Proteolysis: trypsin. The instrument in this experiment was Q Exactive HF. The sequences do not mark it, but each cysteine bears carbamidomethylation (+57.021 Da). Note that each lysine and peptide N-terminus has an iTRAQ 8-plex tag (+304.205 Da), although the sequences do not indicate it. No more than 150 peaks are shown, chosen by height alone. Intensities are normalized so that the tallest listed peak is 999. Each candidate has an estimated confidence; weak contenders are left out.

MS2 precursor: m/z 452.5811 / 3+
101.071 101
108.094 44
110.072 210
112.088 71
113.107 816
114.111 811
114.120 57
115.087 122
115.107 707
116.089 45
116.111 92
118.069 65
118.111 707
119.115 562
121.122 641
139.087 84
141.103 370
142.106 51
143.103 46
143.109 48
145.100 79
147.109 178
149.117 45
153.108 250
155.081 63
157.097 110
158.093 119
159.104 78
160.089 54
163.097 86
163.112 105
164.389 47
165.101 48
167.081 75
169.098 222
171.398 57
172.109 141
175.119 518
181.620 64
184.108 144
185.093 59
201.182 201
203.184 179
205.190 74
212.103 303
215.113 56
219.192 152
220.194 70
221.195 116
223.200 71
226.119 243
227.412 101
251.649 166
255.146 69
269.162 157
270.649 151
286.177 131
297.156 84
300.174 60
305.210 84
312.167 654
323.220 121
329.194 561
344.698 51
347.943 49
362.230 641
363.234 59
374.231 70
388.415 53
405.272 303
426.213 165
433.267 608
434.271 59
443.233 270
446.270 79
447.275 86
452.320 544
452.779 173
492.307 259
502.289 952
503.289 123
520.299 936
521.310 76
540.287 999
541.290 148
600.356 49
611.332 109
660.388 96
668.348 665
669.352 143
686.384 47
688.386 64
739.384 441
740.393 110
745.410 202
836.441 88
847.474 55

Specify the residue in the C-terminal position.
It is arginine (R).

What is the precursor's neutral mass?
A neutral mass of 1354.721 Da follows from (m/z − 1.00728) × 3.

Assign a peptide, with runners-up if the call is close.
* GASPAGAPNPGR, 99%

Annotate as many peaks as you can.
112.09 [imm R-NH3]; 113.11 [reporter]; 114.11 [reporter]; 114.12 [reporter]; 115.11 [reporter]; 116.11 [reporter]; 118.11 [reporter]; 119.12 [reporter]; 121.12 [reporter]; 141.10 [internal PA-CO]; 142.11 [internal PA-CO+i]; 155.08 [internal PG]; 157.10 [internal SP-CO]; 158.09 [y1-NH3]; 165.10 [y3^2]; 167.08 [internal SP-H2O]; 169.10 [internal PA]; 175.12 [y1]; 184.11 [internal PN-CO]; 185.09 [internal SP]; 212.10 [internal PN]; 215.11 [y2-NH3]; 226.12 [internal PAG]; 270.65 [y5^2]; 297.16 [internal PAGA]; 305.21 [cleaved tag]; 312.17 [y3-NH3]; 329.19 [y3]; 362.23 [b1]; 363.23 [b1+i]; 405.27 [a2]; 426.21 [y4-NH3]; 433.27 [b2]; 434.27 [b2+i]; 443.23 [y4]; 492.31 [a3]; 502.29 [b3-H2O]; 503.29 [b3-H2O+i]; 520.30 [b3]; 540.29 [y5]; 541.29 [y5+i]; 611.33 [y6]; 668.35 [y7]; 669.35 [y7+i]; 688.39 [b5]; 739.38 [y8]; 740.39 [y8+i]; 745.41 [b6]; 836.44 [y9]

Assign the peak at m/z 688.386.
Peak m/z 688.386 -> b5: the first 5 residues (GASPA), charge 1+.

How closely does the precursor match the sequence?
The theoretical m/z is 452.5826, which gives an error of -3.3 ppm.

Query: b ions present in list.
b1, b2, b3, b5 and b6.